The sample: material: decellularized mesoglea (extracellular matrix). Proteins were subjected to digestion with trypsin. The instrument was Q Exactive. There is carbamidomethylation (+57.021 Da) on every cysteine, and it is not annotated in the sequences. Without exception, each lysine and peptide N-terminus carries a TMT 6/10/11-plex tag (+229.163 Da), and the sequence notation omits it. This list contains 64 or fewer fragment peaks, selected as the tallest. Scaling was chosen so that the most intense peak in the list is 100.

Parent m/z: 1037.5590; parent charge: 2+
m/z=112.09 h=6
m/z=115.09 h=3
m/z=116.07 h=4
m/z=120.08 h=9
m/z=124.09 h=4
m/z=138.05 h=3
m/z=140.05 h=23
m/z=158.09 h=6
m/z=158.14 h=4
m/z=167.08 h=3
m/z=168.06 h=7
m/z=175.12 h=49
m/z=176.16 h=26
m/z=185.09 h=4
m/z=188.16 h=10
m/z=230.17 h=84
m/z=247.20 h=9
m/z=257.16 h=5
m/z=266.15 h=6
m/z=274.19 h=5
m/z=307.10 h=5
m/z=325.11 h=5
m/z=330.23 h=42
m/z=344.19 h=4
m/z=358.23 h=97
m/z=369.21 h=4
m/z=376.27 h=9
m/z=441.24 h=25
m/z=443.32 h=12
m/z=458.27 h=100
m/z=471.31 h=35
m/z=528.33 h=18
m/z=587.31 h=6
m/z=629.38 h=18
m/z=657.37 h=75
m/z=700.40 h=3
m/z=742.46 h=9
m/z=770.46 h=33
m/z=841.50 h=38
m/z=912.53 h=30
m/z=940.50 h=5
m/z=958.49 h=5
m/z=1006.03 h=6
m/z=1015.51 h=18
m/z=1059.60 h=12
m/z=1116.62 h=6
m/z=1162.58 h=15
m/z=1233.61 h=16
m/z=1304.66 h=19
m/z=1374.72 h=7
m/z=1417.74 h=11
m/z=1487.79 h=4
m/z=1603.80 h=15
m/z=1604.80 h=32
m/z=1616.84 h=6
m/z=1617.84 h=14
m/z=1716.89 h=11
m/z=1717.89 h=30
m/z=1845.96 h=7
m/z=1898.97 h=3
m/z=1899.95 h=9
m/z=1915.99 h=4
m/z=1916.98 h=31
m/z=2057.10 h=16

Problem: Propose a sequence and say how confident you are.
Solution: QLGEIAAFGGSNIEPSVR (confidence 0.99)

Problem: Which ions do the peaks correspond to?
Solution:
458.27	y4
358.23	b1
230.17	tag ion
657.37	b4
175.12	y1
330.23	a1
841.50	b6
471.31	b2
770.46	b5
912.53	b7
441.24	y4-NH3
1304.66	y13
1015.51	y10
629.38	a4
528.33	b3
1233.61	y12
1603.80	y16
1162.58	y11
443.32	a2
1059.60	b8
1417.74	y14
1716.89	y17
742.46	a5
120.08	imm(F)
1374.72	b12
158.09	y1-NH3
587.31	y5
112.09	imm(R-NH3)
1116.62	b9
1616.84	b14
958.49	y9
257.16	y2-NH3
274.19	y2
185.09	PS internal
1487.79	b13
344.19	y3-NH3
167.08	PS-H2O internal
700.40	y6

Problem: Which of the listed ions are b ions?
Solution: b1, b2, b3, b4, b5, b6, b7, b8, b9, b12, b13 and b14.

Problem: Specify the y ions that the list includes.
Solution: y1, y2, y4, y5, y6, y9, y10, y11, y12, y13, y14, y16 and y17.

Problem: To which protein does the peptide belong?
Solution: Dystrophin (NEMVEDRAFT_v1g105253, A7S5C8), residues 502 to 519.

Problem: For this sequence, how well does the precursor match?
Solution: -1.1 ppm, based on a calculated m/z of 1037.5602.